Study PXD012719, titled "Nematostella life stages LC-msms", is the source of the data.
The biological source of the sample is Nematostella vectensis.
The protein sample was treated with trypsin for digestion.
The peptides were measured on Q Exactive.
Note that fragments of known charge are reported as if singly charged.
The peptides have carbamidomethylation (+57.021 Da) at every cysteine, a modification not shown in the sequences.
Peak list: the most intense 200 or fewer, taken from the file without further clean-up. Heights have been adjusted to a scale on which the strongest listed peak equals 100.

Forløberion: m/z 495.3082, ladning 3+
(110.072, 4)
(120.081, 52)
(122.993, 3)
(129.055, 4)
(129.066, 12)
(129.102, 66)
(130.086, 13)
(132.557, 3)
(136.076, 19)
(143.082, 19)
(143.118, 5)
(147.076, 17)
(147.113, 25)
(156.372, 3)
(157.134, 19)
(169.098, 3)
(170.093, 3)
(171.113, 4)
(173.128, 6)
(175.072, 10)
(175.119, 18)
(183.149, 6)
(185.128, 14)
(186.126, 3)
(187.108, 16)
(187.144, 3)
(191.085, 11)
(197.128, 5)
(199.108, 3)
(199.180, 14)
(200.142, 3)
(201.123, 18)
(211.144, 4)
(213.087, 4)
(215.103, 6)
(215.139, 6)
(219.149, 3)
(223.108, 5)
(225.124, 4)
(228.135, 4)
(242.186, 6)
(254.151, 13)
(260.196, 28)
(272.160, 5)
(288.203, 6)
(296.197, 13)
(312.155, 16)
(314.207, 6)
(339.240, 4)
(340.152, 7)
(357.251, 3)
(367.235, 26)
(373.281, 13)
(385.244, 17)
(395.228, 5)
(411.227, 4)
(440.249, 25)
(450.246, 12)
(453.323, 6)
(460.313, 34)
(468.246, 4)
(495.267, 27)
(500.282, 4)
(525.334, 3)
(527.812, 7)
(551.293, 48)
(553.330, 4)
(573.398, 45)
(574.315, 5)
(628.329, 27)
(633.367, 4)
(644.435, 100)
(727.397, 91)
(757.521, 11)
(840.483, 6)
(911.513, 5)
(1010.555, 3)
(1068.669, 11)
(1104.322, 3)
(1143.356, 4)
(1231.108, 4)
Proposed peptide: SSIKPDVLAISLIK (99%)
PTMs: none; Formula: C68H122N16O20; Calculated mass: 1482.9021 Da; Precursor mass error: +0.4 ppm; Backbone bonds with an ion: 10 of 13; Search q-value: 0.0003; From protein: Glycerol-3-phosphate dehydrogenase [NAD(+)] (NEMVEDRAFT_v1g240847, A7RUV1); Protein positions: 136-149; Species: Nematostella vectensis; Precursor neutral mass: 1482.903 Da; Order not shown by the fragments: I3-K4, P5-D6
Peak labels: y1-H2O = 129.10, y1-NH3 = 130.09, a2 = 147.08, y1 = 147.11, internal LA-CO = 157.13, internal SI-CO = 173.13, b2 = 175.07, internal LA = 185.13, internal DV-CO = 187.11, y3²⁺ = 187.14, internal SI = 201.12, internal PD = 213.09, internal DV = 215.10, y2-H2O = 242.19, internal AIS-H2O = 254.15, y2 = 260.20, internal AIS = 272.16, internal PDV = 312.16, y6-NH3²⁺ = 314.21, internal IKP = 339.24, y3 = 373.28, internal LAIS = 385.24, internal KPDV = 440.25, y4 = 460.31, y5 = 573.40, b6 = 628.33, y6 = 644.44, b7 = 727.40, y7 = 757.52, b8 = 840.48, b9 = 911.51, y10 = 1068.67